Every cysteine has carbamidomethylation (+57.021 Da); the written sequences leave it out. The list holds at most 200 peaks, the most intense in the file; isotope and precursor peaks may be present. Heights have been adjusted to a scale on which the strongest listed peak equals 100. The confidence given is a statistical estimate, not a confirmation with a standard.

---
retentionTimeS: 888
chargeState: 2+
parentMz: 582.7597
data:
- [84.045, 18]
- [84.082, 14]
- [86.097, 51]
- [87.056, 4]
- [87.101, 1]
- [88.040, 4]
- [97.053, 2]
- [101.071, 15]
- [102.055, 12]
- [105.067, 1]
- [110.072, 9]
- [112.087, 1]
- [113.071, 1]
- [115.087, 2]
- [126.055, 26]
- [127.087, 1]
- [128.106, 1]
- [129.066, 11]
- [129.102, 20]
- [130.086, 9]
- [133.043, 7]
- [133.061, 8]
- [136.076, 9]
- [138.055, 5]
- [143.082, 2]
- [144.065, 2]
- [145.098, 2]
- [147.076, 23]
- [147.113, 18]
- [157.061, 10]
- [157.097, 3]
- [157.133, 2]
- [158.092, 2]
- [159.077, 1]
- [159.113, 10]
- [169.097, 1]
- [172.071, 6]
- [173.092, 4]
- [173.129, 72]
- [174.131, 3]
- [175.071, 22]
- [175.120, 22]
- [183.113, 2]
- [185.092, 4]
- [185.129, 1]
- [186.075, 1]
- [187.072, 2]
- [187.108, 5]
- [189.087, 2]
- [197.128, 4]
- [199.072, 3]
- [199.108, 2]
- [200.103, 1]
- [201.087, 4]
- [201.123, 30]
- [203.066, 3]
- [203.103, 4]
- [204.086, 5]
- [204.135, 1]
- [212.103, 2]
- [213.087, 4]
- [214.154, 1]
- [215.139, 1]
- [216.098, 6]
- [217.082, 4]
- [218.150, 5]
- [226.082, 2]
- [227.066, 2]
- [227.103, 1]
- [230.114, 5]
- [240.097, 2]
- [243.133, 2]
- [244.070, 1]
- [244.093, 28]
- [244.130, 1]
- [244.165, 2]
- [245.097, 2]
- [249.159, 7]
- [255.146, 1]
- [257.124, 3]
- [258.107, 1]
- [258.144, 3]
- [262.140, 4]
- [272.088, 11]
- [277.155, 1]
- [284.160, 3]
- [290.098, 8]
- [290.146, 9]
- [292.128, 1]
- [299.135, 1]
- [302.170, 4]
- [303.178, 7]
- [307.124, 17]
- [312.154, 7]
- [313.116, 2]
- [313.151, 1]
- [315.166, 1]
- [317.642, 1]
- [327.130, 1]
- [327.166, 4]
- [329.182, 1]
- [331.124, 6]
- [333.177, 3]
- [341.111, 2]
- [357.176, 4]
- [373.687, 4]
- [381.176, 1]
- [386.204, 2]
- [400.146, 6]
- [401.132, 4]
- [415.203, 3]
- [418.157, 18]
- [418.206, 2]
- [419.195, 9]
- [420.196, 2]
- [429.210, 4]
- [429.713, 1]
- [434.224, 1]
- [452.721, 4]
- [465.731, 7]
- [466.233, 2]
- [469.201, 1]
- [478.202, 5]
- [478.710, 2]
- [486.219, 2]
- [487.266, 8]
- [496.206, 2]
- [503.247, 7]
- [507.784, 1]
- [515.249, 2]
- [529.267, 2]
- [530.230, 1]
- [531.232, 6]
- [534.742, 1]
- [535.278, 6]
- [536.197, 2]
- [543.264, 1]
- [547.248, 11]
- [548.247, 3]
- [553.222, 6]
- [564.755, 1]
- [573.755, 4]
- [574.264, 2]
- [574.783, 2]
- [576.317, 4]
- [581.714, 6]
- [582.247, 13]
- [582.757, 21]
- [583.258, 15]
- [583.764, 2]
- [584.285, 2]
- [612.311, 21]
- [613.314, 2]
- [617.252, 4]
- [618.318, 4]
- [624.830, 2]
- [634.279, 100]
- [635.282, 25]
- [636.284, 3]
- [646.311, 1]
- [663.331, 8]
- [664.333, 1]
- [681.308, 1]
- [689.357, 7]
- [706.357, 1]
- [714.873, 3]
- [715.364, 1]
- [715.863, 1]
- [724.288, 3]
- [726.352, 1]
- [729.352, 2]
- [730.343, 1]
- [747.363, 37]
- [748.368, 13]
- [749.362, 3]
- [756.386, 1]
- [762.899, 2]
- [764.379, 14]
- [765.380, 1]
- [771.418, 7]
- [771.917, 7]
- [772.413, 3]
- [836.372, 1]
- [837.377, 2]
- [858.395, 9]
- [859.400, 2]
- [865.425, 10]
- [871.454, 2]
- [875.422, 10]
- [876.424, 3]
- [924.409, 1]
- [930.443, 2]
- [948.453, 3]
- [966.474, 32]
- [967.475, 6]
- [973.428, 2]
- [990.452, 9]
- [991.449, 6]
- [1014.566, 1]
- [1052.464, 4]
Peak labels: 175.12: y1; 290.15: y2; 547.25: y4; 634.28: y5; 317.64: y5 2+; 747.36: y6; 875.42: y7; 990.45: y8; 175.07: b2; 290.10: b3; 418.16: b4; 158.09: y1-NH3; 617.25: y5-NH3; 729.35: y6-H2O; 730.34: y6-NH3; 858.40: y7-NH3; 429.21: y7-H2O 2+; 973.43: y8-NH3; 157.06: b2-H2O; 272.09: b3-H2O; 400.15: b4-H2O; 401.13: b4-NH3; 147.08: a2; 573.76: precursor-H2O 2+; 582.76: precursor 2+; 313.12: internal SDQ-H2O; 329.18: internal QIS; 331.12: internal SDQ; 357.18: internal DQI; 84.05: E-H2O immonium; 86.10: L/I immonium; 88.04: D immonium; 101.07: Q immonium; 102.06: E immonium; 112.09: R-NH3 immonium; 87.10: L/I immonium isotope; 429.71: y7-H2O 2+ isotope; 548.25: y4 isotope; 583.26: precursor 2+ isotope; 583.76: precursor 2+ 2nd isotope; 635.28: y5 isotope; 636.28: y5 2nd isotope; 748.37: y6 isotope; 859.40: y7-NH3 isotope; 876.42: y7 isotope; 991.45: y8 isotope
Best hit: SSDQISQEDR
P(correct): 0.99
Elemental formula: C44H73N15O22
Share of listed intensity explained: 41%
Bond coverage: 7 of 9
Source protein: Dynein regulatory complex subunit 7 C-terminal domain-containing protein (GL50803_0037452, A8BG63)
Position in protein: 1803-1812
Measured neutral mass: 1163.505 Da

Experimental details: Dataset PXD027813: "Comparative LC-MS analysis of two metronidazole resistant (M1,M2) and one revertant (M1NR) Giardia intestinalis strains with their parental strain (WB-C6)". Species: Giardia lamblia ATCC 50803. Sample details: material: trophozoite cells; medium: TYI-S-33; strain: WB-C6; genotype: parental, metronidazole sensitive. Peptides were generated by digestion with trypsin. Acquisition details: instrument Q Exactive Plus, fragmentation HCD.